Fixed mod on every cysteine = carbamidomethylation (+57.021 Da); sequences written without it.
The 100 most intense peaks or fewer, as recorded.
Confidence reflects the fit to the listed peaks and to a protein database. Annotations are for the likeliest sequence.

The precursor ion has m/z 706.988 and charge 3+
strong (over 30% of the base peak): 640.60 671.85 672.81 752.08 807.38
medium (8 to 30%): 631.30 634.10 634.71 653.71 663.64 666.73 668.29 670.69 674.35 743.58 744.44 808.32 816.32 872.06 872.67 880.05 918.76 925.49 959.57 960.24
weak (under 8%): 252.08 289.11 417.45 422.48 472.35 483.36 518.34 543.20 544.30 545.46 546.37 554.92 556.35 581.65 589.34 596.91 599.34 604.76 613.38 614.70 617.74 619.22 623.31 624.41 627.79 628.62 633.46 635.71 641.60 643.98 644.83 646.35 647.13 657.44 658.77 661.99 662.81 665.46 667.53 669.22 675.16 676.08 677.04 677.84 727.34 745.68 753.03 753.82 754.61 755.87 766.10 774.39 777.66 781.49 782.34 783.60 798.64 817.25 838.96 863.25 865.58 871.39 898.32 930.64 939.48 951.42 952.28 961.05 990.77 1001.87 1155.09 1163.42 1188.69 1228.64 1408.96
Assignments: y6 (744.44), y11++ (623.31), y12++ +P (671.85), y13++ +C (752.08), y14++ +Q (816.32), y15++ +Q (880.05), y16++ +C (960.24), y16+++ (640.60), y17+++ +T (674.35), y17-H2O+++ or y17-NH3+++ (668.29)
Proposed sequence: VTCQQCPPGTFVAQHCTK - confident, 99%
PTMs: only the fixed ones | Molecular formula: C88H139N27O28S3 | Bonds covered: 8 of 17 | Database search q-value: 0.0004

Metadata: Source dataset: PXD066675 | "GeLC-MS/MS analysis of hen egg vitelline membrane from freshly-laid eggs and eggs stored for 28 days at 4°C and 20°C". Organism of origin: Gallus gallus. Recorded for this sample: strain: Lohmann Tradition laying hens; material: egg vitelline membrane; time: 0 days (freshly laid); treatment: none (freshly laid). Enzymatic digestion was performed using trypsin. The measurements were made on LTQ Orbitrap Velos. Fragment tolerance: 0.5 m/z.